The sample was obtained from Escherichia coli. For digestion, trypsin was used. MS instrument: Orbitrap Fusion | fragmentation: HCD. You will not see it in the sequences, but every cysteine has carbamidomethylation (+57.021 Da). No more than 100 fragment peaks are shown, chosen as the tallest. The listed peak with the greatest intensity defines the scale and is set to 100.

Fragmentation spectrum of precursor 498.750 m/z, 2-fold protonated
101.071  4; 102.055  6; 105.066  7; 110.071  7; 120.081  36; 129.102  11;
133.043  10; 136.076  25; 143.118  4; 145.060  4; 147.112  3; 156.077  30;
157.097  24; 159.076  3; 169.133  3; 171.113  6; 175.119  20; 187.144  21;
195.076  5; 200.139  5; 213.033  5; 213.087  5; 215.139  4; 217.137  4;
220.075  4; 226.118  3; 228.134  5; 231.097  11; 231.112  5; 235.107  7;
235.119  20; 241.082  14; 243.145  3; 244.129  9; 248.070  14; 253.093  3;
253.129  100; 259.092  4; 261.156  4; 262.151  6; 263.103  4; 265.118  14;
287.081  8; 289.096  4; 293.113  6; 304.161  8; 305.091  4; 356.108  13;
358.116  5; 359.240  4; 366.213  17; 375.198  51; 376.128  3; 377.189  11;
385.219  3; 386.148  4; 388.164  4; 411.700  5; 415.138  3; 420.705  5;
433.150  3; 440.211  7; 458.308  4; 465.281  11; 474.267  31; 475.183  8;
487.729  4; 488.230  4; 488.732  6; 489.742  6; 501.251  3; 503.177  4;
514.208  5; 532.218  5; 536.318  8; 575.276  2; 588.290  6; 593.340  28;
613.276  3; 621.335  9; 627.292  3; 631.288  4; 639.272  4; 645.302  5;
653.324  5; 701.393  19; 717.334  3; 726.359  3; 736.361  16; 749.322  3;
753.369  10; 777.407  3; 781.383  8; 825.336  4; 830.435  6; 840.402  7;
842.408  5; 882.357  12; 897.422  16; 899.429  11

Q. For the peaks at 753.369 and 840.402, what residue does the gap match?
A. Delta = 87.033; match: serine (S) (residue mass 87.032).

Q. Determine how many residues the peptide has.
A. Its length is 10 residues.

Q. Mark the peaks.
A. 156.077 y1, 253.129 y2, 366.213 y3, 465.281 y4, 536.318 y5, 593.340 y6, 753.369 y7, 377.189 y7++, 840.402 y8, 420.705 y8++, 897.422 y9, 157.097 b2, 244.129 b3, 532.218 b6, 631.288 b7, 235.119 y2-H2O, 411.700 y8-H2O++, 440.211 y9-H2O++, 226.118 b3-H2O, 386.148 b4-H2O, 514.208 b6-H2O, 613.276 b7-H2O, 726.359 b8-H2O, 129.102 a2, 489.742 precursor-H2O++, 228.134 internal GAV, 287.081 internal GSC-H2O, 289.096 internal CGA, 305.091 internal GSC, 376.128 internal SCGA, 388.164 internal CGAV, 110.071 imm. H, 133.043 imm. C(cam)

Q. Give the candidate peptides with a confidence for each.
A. VGSCGAVLPH (confidence 99%)

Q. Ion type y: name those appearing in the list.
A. y1, y2, y3, y4, y5, y6, y7, y8 and y9.

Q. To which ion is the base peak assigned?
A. Peak at m/z 253.129, assigned y2: the last 2 residues (PH), charge 1+.